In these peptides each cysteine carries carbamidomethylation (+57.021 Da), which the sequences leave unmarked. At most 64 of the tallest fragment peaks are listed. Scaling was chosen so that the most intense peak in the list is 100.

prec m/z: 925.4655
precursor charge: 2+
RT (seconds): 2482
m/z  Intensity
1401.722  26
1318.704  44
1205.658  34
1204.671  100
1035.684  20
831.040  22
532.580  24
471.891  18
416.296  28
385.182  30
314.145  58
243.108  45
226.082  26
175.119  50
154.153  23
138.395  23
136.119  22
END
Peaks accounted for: 175.12 y1; 416.30 y3; 1204.67 y10; 1318.70 y11; 243.11 b2; 314.15 b3; 385.18 b4; 226.08 b2-NH3
Match: NQAAM[+15.9949]NPTNTIFDIKR, high
PTMs: oxidation on M5 | Molecular formula: C78H128N24O26S | Theoretical neutral mass: 1848.9152 Da | Precursor mass error: +0.7 ppm | Bonds covered: 7 of 15 | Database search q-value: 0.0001 | Protein: Endoplasmic reticulum chaperone BIP (ASPBRDRAFT_42852, A0A1L9UIM5) | Position in protein: 60-75 | Protein's organism: Aspergillus brasiliensis | Neutral mass: 1848.916 Da

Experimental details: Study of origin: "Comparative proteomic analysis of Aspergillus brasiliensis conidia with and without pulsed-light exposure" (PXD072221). Sample species: Aspergillus brasiliensis CBS 101740. Sample conditions: strain: CBS 101740; material: conidia; treatment: pulsed light; dose: 1.24 J/cm2. The protein sample was treated with trypsin for digestion. For these measurements the instrument was Q Exactive HF.